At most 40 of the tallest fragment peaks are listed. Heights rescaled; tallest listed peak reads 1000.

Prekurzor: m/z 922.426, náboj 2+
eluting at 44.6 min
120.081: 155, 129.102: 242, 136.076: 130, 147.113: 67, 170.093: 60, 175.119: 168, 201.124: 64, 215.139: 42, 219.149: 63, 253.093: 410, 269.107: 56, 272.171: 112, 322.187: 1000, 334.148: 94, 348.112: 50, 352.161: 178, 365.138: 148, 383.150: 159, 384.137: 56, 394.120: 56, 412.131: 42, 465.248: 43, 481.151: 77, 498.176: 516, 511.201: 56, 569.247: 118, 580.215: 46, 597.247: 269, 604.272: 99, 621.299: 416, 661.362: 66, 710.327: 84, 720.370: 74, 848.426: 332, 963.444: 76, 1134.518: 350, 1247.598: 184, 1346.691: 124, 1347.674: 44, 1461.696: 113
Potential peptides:
* NMHDVIGNDGAVPSDFR	0.99
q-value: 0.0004
Precursor neutral mass: 1842.837 Da
Stretches of unproven order: N1-H3, G7-D9, G10-A11, P13-D15
Peak assignments: 322.19: y2+, 498.18: b4+, 621.30: y5+, 253.09: internal-HD, 1134.52: y11+, 848.43: y8+, 597.25: b5+, 1247.60: y12+, 352.16: internal-HDV, 175.12: y1+, 383.15: b3+, 120.08: imm. F, 365.14: b3-H2O+, 569.25: a5+, 1461.70: y14+, 604.27: y5-NH3+, 710.33: b6+, 481.15: b4-NH3+, 720.37: y6+, 269.11: internal-MH, 580.22: b5-NH3+, 465.25: internal-HDVI

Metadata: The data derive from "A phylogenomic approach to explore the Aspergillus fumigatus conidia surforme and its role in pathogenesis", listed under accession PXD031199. Conditions of this sample: material: conidial surface peptides (trypsin shaving); medium: potato dextrose agar. The digest was prepared with trypsin. Spectra from Q Exactive HF.